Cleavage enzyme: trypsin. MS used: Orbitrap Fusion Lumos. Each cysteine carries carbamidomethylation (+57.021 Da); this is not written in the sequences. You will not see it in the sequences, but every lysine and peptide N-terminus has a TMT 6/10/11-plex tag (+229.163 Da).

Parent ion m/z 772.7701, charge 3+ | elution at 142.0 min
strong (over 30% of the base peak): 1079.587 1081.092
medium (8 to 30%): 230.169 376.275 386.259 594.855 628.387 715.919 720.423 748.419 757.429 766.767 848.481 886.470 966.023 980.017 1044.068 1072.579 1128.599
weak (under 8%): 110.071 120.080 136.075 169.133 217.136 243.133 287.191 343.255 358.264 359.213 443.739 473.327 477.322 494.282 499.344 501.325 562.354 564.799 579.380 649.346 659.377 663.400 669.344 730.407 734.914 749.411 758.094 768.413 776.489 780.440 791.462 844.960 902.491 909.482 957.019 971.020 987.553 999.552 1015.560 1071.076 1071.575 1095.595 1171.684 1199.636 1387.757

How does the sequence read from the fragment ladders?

Since the precursor at m/z 772.7701 has charge 3+, its neutral mass is 2315.288 Da.

y ladder from the C-terminus, baseline water + proton = 19.018:
y1 376.275: +357.257 = K(+229.16)
y2 562.354: +186.079 = W
y3 663.400: +101.046 = T
y4 720.423: +57.023 = G
y5 791.462: +71.039 = A
y6 848.481: +57.019 = G
The last y ion falls 1467.81 short of MH+, which corresponds to a gap, not read here

The b ions, taken from the N-terminus, build up from a proton (1.007):
b1 287.191: +286.184 = G with the terminal +229.16
b2 386.259: +99.068 = V
b3 499.344: +113.085 = L/I
b4 628.387: +129.043 = E
b5 757.429: +129.042 = E
b6 886.470: +129.041 = E
b7 999.552: +113.082 = L/I
b8 1128.599: +129.047 = E
b9 1199.636: +71.037 = A

The complement of y 848.481 lies 269.19 from b 1199.636: a gap, perhaps L/I + R

Result: GVLEEELEA[269.19]GAGTWK, incomplete where a mass is shown. L is written for L/I.

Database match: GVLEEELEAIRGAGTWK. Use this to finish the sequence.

The gap of 269.19 is IR, calculated 269.185.
Its calculated mass is 2315.289 Da, and the precursor gives 2315.288.

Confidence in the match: 99%
What each peak is: 230.169 is cleaved tag, 243.133 is internal LE, 287.191 is b1, 358.264 is a2, 376.275 is y1, 386.259 is b2, 494.282 is y7-NH3++, 499.344 is b3, 562.354 is y2, 594.855 is y9++, 628.387 is b4, 659.377 is y10++, 663.400 is y3, 715.919 is y11++, 720.423 is y4, 734.914 is b11++, 757.429 is b5, 766.767 is parent-H2O+++, 780.440 is y12++, 791.462 is y5, 844.960 is y13++, 848.481 is y6, 886.470 is b6, 909.482 is y14++, 957.019 is y15-H2O++, 966.023 is y15++, 971.020 is b16++, 987.553 is y7-NH3, 999.552 is b7, 1015.560 is y16++, 1128.599 is b8, 1171.684 is y9-NH3, 1199.636 is b9